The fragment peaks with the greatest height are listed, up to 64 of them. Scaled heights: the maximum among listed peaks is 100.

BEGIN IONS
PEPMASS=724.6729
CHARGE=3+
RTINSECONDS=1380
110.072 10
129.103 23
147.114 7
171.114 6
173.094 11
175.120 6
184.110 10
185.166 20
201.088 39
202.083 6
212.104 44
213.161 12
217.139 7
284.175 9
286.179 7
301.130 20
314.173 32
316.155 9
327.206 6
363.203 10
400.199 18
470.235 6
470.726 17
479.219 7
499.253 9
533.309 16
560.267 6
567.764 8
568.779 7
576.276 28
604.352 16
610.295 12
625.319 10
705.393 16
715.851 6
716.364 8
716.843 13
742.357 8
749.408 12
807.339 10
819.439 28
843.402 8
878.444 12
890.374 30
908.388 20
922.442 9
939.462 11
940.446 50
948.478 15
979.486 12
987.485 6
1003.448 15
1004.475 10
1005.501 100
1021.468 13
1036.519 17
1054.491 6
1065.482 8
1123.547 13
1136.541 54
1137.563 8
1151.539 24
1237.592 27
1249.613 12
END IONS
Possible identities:
1. YHVYDETIPNPTDEN[Deamidated]VHK | 90%
Modifications: deamidation on N15
Chemical formula: C96H138N24O34
Theoretical neutral mass: 2170.9807 Da
Cleavages seen: 9 of 17
Measured neutral mass: 2170.997 Da
Order not shown by the fragments: Y1-H2, Y4-E6, P11-V16
Ions assigned: 147.114 [y1] | 284.175 [y2] | 940.446 [y8] | 470.726 [y8++] | 1054.491 [y9] | 1151.539 [y10] | 576.276 [y10++] | 301.130 [b2] | 400.199 [b3] | 807.339 [b6] | 908.388 [b7] | 1021.468 [b8] | 129.103 [y1-H2O] | 610.295 [y5-NH3] | 922.442 [y8-H2O] | 567.764 [y10-NH3++] | 890.374 [b7-H2O] | 110.072 [H immonium]

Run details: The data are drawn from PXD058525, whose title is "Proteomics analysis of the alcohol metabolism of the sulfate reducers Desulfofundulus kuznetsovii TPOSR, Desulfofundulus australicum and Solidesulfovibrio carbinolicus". Conditions of this sample: material: cells; genotype: wild type; treatment: electron donor: methanol; dose: 20 mM; medium: sulfate basal medium with cobalt and vitamin B12; time: mid-exponential phase. Protease used: trypsin. How were the spectra acquired? On Orbitrap Exploris 480, using HCD.